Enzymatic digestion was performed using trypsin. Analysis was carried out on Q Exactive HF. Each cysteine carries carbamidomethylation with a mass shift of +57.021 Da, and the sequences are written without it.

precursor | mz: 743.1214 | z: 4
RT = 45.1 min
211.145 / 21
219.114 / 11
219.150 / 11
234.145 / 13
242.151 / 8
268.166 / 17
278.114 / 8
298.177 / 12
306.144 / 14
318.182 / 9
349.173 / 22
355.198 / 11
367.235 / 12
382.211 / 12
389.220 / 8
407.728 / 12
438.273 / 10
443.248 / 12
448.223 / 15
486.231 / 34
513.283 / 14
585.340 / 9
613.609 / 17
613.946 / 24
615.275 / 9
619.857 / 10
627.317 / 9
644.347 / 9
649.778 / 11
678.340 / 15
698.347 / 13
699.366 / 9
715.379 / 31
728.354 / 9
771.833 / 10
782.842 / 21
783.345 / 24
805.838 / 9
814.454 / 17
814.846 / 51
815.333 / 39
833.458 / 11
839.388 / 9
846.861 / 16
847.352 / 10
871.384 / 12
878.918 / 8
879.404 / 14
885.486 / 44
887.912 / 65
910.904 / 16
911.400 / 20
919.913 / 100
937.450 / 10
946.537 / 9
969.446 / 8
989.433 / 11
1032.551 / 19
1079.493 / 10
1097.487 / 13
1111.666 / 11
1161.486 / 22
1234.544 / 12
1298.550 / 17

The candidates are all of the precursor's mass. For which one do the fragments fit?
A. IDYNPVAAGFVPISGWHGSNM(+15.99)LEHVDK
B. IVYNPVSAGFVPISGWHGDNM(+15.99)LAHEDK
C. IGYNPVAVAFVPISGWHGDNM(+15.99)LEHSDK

Select C (IGYNPVAVAFVPISGWHGDNM(+15.99)LEHSDK).

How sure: 99%
Marked peaks: 211.145 = internal-PI | 219.114 = internal-AF | 242.151 = internal-AVA | 268.166 = internal-PVA | 278.114 = internal-YN | 298.177 = internal-PIS | 318.182 = internal-VAF | 349.173 = y3 | 355.198 = internal-PISG | 367.235 = internal-PVAV | 382.211 = internal-NPVA | 389.220 = internal-AVAF | 438.273 = internal-PVAVA | 448.223 = b4 | 486.231 = y4 | 585.340 = internal-PVAVAF | 613.609 = y16^3+ | 613.946 = y16^3+ M+1 | 615.275 = y5 | 627.317 = b6-17 | 644.347 = b6 | 649.778 = y11^2+ | 678.340 = internal-PISGWH | 698.347 = b7-17 | 715.379 = b7 | 728.354 = y6 | 782.842 = y14-64^2+ | 783.345 = y14-64^2+ M+1 | 805.838 = y14-18^2+ | 814.454 = b8 | 814.846 = y14^2+ | 839.388 = y15-64^2+ | 871.384 = y15^2+ | 885.486 = b9 | 887.912 = y16-64^2+ | 910.904 = y16-18^2+ | 911.400 = y16-17^2+ | 919.913 = y16^2+ | 937.450 = y17-64^2+ | 969.446 = y17^2+ | 989.433 = y8 | 1032.551 = b10 | 1097.487 = y10-64 | 1161.486 = y10 | 1234.544 = y11-64 | 1298.550 = y11